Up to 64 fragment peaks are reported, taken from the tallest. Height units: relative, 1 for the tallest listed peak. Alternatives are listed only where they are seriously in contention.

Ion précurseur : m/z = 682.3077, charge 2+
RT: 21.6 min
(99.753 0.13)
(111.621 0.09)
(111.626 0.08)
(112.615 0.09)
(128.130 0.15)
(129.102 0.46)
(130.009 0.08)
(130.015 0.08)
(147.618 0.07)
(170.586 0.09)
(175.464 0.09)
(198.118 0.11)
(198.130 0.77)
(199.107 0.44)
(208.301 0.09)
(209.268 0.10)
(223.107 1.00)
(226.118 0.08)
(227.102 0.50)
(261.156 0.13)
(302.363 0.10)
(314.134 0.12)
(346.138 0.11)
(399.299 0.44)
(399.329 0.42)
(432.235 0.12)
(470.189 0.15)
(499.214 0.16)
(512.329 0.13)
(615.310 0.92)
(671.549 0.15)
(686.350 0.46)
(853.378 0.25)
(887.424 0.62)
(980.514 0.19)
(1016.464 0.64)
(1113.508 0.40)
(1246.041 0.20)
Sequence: SYPESNAPQENK
Assignment confidence: 99%
Could also be: none close
Modifications: none
Formula: C57H86N16O23
Calculated mass: 1362.6052 Da
Intensity explained: 58%
Backbone bonds with an ion: 6 of 11
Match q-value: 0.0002
Protein match: BAT2_N domain-containing protein (A0A3Q0KCD9)
Protein positions: 37-48
Measured neutral mass: 1362.601 Da
Order taken from the database: S1-Y2, S5-N6, P8-E10, N11-K12
Fragment matches: a2 at 223.11, y5 at 615.31, y9 at 1016.46, y8 at 887.42, internal PE at 227.10, y1-H2O at 129.10, y6 at 686.35, internal PE-CO at 199.11, y10 at 1113.51, internal PESNA at 499.21, y2 at 261.16, internal PES at 314.13, internal PQ at 226.12

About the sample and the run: Sample origin: Schistosoma mansoni. Experimental condition: material: esophageal fragment of adult worm; time: adult, 45 days after mouse infection. enzyme=trypsin. Acquisition instrument: Q Exactive HF.